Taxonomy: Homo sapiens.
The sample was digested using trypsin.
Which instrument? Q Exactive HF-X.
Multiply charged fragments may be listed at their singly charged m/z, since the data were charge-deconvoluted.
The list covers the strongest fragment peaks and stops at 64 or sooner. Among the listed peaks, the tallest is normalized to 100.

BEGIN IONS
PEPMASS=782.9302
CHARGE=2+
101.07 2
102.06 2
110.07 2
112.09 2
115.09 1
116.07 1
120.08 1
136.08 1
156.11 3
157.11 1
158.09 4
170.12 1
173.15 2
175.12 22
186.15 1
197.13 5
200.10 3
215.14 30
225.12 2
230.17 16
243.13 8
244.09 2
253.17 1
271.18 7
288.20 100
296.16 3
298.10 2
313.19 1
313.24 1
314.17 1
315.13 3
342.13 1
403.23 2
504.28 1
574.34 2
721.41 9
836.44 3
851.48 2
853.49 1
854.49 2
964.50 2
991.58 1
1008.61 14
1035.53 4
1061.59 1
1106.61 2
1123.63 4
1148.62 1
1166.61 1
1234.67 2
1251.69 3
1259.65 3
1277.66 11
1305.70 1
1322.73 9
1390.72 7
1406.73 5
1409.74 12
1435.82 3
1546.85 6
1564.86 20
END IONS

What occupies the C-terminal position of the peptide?
That is arginine (R).

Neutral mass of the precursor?
1563.846 Da, i.e. (m/z − 1.00728) × 2.

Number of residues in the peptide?
Residue count: 11.

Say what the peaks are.
imm(Q) at 101.07, a_1 at 102.06, imm(R-NH3) at 112.09, imm(F) at 120.08, y_1-H2O at 157.11, y_1-NH3 at 158.09, y_1 at 175.12, int(AQ) at 200.10, a_2 at 215.14, b_2-H2O at 225.12, cleaved tag at 230.17, b_2 at 243.13, int(QD) at 244.09, y_2-NH3 at 271.18, y_2 at 288.20, b_3-H2O at 296.16, int(IAQ) at 313.19, b_3 at 314.17, int(AQD) at 315.13, y_3 at 403.23, y_4 at 504.28, int(K(tmt)TD) at 574.34, int(DFK(tmt)T) at 721.41, y_6-NH3 at 991.58, y_6 at 1008.61, b_7 at 1061.59, y_7-NH3 at 1106.61, y_7 at 1123.63, y_8-NH3 at 1234.67, y_8 at 1251.69, b_9-H2O at 1259.65, b_9 at 1277.66, y_9-NH3 at 1305.70, y_9 at 1322.73, y_10 at 1435.82, precursor at 1564.86

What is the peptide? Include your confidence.
EIAQDFK(tmt)TDLR (confidence 0.99)